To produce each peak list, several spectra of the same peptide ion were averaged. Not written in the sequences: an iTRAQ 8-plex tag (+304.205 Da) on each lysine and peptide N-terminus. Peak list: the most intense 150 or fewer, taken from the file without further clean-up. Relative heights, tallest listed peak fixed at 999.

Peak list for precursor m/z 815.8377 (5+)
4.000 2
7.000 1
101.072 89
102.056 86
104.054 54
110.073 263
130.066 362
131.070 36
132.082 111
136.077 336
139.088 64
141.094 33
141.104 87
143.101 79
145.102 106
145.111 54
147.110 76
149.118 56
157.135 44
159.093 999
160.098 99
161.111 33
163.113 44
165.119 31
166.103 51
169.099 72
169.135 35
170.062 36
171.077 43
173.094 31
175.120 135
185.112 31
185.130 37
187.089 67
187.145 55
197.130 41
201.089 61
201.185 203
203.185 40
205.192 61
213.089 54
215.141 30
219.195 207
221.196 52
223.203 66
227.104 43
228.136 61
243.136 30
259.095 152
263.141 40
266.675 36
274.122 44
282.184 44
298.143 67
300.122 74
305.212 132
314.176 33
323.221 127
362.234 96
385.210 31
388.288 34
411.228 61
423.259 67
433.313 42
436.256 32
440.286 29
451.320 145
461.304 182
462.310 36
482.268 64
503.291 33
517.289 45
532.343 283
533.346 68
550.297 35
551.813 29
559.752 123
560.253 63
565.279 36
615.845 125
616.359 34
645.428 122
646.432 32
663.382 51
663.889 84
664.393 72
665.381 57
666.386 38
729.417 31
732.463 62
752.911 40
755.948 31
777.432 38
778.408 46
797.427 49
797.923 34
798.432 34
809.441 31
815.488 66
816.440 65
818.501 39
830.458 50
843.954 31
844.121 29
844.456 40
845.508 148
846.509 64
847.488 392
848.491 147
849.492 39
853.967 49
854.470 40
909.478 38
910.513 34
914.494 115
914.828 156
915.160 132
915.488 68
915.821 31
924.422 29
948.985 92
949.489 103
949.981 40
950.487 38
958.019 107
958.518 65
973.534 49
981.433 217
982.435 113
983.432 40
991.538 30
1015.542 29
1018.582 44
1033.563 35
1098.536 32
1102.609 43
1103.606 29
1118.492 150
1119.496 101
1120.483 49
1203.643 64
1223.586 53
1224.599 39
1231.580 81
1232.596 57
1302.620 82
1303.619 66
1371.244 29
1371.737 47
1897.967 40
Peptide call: GVALSDWSTLPDSLKPALEAIALHGTEENFER
How sure: high
Other candidates: none found
Elemental formula: C168[13C]14H288N46[15N]2O57 | Calculated mass: 4074.1523 Da | Share of listed intensity explained: 51% | Protein's organism: Escherichia coli | Order not fixed by the main ion series: S8-L10, P11-K15, P16-I21, T26-E28, N29-E31
Fragment assignments: 102.056 is imm. E, 110.073 is imm. H, 159.093 is imm. W, 160.098 is imm. W 13C, 175.120 is y1, 282.184 is internal PAL, 300.122 is internal PDS, 305.212 is cleaved tag, 314.176 is internal ALE, 362.234 is b1, 385.210 is internal ALEA, 411.228 is internal PALE, 433.313 is a2, 461.304 is b2, 462.310 is b2 13C, 482.268 is internal PALEA, 532.343 is b3, 533.346 is b3 13C, 559.752 is y9(2+), 560.253 is y9(2+) 13C, 565.279 is y4, 645.428 is b4, 646.432 is b4 13C, 732.463 is b5, 845.508 is internal PDSLK, 846.509 is internal PDSLK 13C, 847.488 is b6, 848.491 is b6 13C, 849.492 is b6 13C2, 914.494 is y22(3+), 914.828 is y22(3+) 13C, 915.160 is y22(3+) 13C2, 915.488 is y22(3+) 13C3, 924.422 is y7, 948.985 is y17(2+), 949.489 is y17(2+) 13C, 949.981 is y17(2+) 13C2, 950.487 is y17(2+) 13C3, 981.433 is y8, 982.435 is y8 13C, 983.432 is y8 13C2, 1015.542 is b7-H2O, 1033.563 is b7, 1102.609 is b8-H2O, 1103.606 is b8-H2O 13C, 1118.492 is y9, 1119.496 is y9 13C, 1120.483 is y9 13C2, 1203.643 is b9-H2O, 1231.580 is y10, 1232.596 is y10 13C, 1302.620 is y11, 1303.619 is y11 13C, 1371.244 is y22(2+), 1371.737 is y22(2+) 13C

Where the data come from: Origin (species): Escherichia coli. The data were collected using HCD fragmentation.